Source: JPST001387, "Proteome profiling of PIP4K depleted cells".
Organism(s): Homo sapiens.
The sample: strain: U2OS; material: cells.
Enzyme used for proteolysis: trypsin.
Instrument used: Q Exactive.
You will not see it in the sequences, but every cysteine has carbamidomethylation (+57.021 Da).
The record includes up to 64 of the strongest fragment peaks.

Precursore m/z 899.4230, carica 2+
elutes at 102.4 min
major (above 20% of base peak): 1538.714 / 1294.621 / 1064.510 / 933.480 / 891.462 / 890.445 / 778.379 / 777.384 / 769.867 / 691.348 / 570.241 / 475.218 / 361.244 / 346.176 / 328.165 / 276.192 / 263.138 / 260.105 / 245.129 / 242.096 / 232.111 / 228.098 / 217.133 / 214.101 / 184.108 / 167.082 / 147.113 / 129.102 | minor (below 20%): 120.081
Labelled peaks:
147.11 y(1)
361.24 y(3)
933.48 y(8)
1064.51 y(9)
1294.62 y(11)
1538.71 y(13)
769.87 y(13)²⁺
260.11 b(2)
129.10 y(1)-H2O
242.10 b(2)-H2O
232.11 a(2)
328.17 internal PFT-H2O
346.18 internal PFT
475.22 internal PFTE
120.08 immonium F
Candidates, best first:
1. QMPFTEMSEENITIK	0.90
Modifications: none | Molecular formula: C77H124N18O27S2 | Calculated monoisotopic mass: 1796.8325 Da | Error: -0.6 ppm | Intensity explained: 48% | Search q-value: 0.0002 | Observed mass: 1796.831 Da